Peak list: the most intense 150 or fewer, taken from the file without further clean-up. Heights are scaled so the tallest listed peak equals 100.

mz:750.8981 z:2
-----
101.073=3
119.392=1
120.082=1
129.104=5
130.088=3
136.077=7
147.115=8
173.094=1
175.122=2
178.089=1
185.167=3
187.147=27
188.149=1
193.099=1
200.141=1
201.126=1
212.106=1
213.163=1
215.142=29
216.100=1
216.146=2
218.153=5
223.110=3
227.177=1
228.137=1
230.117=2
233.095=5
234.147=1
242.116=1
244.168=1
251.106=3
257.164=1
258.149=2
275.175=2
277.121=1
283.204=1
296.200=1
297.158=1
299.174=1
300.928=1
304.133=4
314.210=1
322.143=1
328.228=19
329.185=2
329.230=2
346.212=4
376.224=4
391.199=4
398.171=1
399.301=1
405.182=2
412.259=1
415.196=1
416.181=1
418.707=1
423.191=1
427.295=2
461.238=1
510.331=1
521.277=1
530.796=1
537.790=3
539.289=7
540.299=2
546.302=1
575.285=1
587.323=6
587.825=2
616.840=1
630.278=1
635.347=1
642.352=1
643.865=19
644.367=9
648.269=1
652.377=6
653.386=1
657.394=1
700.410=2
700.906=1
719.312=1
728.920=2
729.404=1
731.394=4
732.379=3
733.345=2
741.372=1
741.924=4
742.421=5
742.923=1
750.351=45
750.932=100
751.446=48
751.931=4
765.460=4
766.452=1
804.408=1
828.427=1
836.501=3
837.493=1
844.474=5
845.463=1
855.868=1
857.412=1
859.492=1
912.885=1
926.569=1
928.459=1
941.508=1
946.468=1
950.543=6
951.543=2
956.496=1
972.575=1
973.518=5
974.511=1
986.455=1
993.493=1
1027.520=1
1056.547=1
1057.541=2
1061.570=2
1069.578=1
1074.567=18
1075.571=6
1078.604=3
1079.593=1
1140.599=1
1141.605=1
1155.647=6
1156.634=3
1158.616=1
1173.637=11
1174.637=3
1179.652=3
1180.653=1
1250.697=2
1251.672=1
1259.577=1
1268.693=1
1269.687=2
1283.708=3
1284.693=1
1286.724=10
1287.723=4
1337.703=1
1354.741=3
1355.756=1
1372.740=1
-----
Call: YSATQNAIIYTQK - 99%
Precursor error: +13.1 ppm; Intensity explained: 17%; Bonds covered: 11 of 12; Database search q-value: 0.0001; Taxon: Carnobacterium maltaromaticum
Annotation:
Imm-Q	101.073
y1-H2O	129.104
y1-NH3	130.088
Imm-Y	136.077
y1	147.115
a2	223.110
b2-H2O	233.095
b2	251.106
y2-H2O	257.164
y2-NH3	258.149
y2	275.175
int(NAI)	299.174
b3-H2O	304.133
b3	322.143
y3	376.224
b4-H2O	405.182
int(NAII)	412.259
int(ATQN)	415.196
b4	423.191
y4-H2O	521.277
y9-H2O^2	530.796
y4	539.289
y11-H2O^2	616.840
y5-NH3	635.347
b6-NH3	648.269
y5	652.377
y5 iso1	653.386
b7-NH3	719.312
y6	765.460
y7	836.501
y8	950.543
y8 iso1	951.543
y9-NH3	1061.570
y9	1078.604
y10	1179.652
y10 iso1	1180.653
y11	1250.697
Probable co-eluting peptide: TILVTEIRNDQAK (2+, m/z 750.93): b2 215.142, y2 218.153, b3 328.228, y3 346.212, b4 427.295, y4 461.238, y5 575.285, b6 657.394, y6 731.394, y7 844.474, y8 973.518, y9 1074.567, b10 1155.647, y10 1173.637, b11 1283.708, y11 1286.724, b12 1354.741

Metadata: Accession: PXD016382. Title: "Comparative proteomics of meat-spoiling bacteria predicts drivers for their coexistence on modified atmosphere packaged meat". Sample conditions: material: bacterial cells; medium: meat simulation medium; time: exponential growth phase. Enzyme used for proteolysis: trypsin. Tandem mass spectra were obtained on Q Exactive HF-X by means of HCD fragmentation.